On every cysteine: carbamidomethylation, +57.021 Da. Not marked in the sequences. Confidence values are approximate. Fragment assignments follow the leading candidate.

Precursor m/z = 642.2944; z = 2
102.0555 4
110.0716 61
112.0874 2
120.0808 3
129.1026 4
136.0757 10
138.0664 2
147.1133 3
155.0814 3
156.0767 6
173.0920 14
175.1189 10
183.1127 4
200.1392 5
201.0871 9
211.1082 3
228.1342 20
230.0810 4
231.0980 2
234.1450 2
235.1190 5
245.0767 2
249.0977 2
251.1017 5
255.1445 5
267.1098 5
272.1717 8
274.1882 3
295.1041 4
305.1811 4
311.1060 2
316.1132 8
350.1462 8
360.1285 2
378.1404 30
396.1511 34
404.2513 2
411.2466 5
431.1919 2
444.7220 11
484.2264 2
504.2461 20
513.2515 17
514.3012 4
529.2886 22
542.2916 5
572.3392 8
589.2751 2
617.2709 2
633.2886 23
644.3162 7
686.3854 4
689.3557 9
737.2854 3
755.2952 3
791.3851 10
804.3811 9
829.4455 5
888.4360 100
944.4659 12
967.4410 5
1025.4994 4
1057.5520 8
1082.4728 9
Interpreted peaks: {"175.1189": "y1", "272.1717": "y2", "529.2886": "y4", "644.3162": "y5", "791.3851": "y6", "888.4360": "y7", "444.7220": "y7^2+", "1025.4994": "y8", "513.2515": "y8^2+", "396.1511": "b3", "755.2952": "b6", "255.1445": "y2-NH3", "504.2461": "y8-H2O^2+", "378.1404": "b3-H2O", "737.2854": "b6-H2O", "102.0555": "a1", "231.0980": "a2", "633.2886": "p-H2O^2+", "235.1190": "internal HP", "249.0977": "internal EH-H2O", "267.1098": "internal EH", "431.1919": "internal PFDA", "617.2709": "internal PFDAW", "110.0716": "imm(H)", "112.0874": "imm(R-NH3)", "120.0808": "imm(F)"}
Rank 1: EEHPFDAWPR (confidence 99%)
Modified residues: none | Formula: C59H78N16O17 | Error: +0.9 ppm | Share of listed intensity explained: 65% | Bonds covered: 7 of 9 | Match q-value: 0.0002 | Measured neutral mass: 1282.574 Da | Order not shown by the fragments: A7-W8

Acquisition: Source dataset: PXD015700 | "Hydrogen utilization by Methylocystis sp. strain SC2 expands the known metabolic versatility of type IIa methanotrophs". The sample material stems from Methylocystis hydrogenophila. Sample conditions: strain: SC2; material: cells. The peptides come from proteins digested with trypsin. Recorded on Q Exactive.